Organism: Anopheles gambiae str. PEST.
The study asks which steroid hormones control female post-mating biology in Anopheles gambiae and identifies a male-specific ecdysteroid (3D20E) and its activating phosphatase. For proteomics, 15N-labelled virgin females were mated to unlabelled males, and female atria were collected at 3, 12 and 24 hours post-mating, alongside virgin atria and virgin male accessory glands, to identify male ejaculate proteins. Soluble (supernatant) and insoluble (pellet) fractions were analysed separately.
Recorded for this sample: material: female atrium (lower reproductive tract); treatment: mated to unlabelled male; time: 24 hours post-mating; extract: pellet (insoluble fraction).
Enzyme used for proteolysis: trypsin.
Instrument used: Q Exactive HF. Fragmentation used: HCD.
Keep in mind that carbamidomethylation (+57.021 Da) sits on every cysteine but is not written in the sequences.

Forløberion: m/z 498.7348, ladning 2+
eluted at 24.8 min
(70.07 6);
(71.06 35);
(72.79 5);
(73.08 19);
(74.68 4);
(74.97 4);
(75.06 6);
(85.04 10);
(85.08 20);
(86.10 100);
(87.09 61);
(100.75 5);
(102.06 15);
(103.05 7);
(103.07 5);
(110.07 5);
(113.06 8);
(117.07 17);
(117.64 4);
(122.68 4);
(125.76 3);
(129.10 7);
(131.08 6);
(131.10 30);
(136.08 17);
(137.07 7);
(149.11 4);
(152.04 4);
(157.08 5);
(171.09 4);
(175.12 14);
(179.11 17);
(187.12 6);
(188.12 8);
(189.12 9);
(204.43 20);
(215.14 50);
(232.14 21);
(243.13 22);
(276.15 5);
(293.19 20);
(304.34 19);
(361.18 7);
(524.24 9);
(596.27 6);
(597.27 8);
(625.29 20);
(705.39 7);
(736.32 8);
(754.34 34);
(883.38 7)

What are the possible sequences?
1. LEETYEGR 0.99

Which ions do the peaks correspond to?
immonium L/I at 86.10 | a2 at 215.14 | y6 at 754.34 | b2 at 243.13 | y2 at 232.14 | y5 at 625.29 | immonium Y at 136.08 | immonium E at 102.06 | y1 at 175.12 | y4 at 524.24 | y6-H2O at 736.32 | y3 at 361.18 | y7 at 883.38

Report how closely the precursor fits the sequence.
Theoretical m/z = 498.7353, thus error = -0.9 ppm.

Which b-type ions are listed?
b2.

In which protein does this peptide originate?
Peptidase_M14 domain-containing protein (A0A0E4G9I6), residues 66 to 73.

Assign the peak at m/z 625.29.
m/z 625.29 = y5; the last 5 residues (TYEGR), charge 1+.